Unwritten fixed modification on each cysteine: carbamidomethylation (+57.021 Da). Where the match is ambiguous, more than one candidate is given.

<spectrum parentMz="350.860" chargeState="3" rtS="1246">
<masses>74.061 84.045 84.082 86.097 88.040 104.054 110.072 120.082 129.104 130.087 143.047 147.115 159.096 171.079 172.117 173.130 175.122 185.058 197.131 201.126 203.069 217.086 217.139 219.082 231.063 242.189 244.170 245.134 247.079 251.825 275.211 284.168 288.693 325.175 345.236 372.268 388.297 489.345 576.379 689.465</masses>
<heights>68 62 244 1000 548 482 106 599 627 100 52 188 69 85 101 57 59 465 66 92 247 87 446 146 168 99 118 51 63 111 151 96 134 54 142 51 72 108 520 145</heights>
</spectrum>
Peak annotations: L/I immonium 86.097, y_1-H2O+ 129.104, a_1+ 88.040, y_5+ 576.379, M immonium 104.054, MI-CO internal 217.139, a_2+ 203.069, K-NH3 immonium 84.082, y_1+ 147.115, b_2+ 231.063, y_2+ 275.211, DM-CO internal 219.082, y_6+ 689.465, y_6++ 345.236, y_5++ 288.693, y_4+ 489.345, y_1-NH3+ 130.087, LK internal 242.189, IS internal 201.126, y_3+ 388.297, y_1++ 74.061, DM internal 247.079, IS-CO internal 173.130, MI internal 245.134
Peptide: DDMISTLKK [99%]
Mods: none
Chemical formula: C44H79N11O16S
Theoretical neutral mass: 1049.5427 Da
Matched intensity: 73%
Bonds covered: 7 of 8
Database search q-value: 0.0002
Species: Homo sapiens
Neutral mass: 1049.558 Da
Peptide ends: one end was not made by the enzyme
Order not shown by the fragments: none

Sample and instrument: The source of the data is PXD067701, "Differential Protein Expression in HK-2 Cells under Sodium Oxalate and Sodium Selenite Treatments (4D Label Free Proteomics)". The sample was obtained from Homo sapiens. The sample: strain: HK-2; material: cells. The proteins were cleaved with trypsin. Instrument and fragmentation method: Q Exactive, HCD.